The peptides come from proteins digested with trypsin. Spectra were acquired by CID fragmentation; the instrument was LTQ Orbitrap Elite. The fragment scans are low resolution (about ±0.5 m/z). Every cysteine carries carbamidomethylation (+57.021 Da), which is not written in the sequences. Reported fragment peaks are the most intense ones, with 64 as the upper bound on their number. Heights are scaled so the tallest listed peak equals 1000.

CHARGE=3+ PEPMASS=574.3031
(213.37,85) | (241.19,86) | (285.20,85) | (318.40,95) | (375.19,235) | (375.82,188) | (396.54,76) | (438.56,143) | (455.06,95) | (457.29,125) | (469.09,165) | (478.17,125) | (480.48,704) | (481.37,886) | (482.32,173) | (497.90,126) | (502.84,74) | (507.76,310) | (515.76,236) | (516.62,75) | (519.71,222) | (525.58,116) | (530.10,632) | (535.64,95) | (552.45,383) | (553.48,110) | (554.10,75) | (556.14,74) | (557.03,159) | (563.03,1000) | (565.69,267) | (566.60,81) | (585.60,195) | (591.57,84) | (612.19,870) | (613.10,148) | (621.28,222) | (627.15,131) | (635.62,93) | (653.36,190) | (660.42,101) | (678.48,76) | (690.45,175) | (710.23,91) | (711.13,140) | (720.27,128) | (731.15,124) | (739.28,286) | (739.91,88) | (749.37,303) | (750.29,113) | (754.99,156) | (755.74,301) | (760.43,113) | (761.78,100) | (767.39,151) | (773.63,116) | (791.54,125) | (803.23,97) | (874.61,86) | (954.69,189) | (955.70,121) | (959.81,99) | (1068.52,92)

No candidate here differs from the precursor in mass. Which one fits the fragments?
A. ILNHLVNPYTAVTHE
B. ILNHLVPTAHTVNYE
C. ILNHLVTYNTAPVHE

C = ILNHLVTYNTAPVHE.

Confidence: 90%
Peak assignments: 285.20 is y2 | 481.37 is y4 | 552.45 is y5 | 653.36 is y6 | 767.39 is y7 | 591.57 is b5 | 690.45 is b6 | 791.54 is b7 | 396.54 is b7^2 | 954.69 is b8 | 1068.52 is b9 | 585.60 is b10^2 | 621.28 is b11^2 | 612.19 is b11-H2O^2 | 478.17 is b8^2 or b4 | 482.32 is y4 13C | 553.48 is y5 13C | 955.70 is b8 13C